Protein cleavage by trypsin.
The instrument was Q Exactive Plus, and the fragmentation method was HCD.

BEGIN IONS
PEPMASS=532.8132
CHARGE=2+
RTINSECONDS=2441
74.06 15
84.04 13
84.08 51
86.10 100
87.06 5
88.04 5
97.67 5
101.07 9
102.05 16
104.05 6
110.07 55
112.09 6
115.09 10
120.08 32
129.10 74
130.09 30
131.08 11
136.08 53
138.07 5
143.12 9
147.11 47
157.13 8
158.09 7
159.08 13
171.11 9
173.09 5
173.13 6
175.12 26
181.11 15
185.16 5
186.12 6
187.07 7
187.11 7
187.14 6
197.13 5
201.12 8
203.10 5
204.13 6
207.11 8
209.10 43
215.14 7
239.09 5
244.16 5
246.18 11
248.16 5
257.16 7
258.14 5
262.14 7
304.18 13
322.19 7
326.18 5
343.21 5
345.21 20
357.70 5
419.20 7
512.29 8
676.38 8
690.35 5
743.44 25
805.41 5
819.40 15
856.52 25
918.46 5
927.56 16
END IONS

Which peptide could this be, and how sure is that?
HAISTIVPAR
Match confidence: almost certain
Also possible: nothing close

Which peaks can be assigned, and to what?
175.12 y1; 343.21 y3; 743.44 y7; 856.52 y8; 927.56 y9; 209.10 b2; 322.19 b3; 158.09 y1-NH3; 326.18 y3-NH3; 304.18 b3-H2O; 181.11 a2; 74.06 imm(T); 86.10 imm(L/I); 110.07 imm(H); 112.09 imm(R-NH3)

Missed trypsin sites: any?
No missed cleavages.

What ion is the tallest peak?
Ion imm(L/I) is the peak at m/z 86.10: the immonium ion of leucine or isoleucine.

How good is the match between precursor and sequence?
The computed m/z is 532.8142; the error is therefore -1.9 ppm.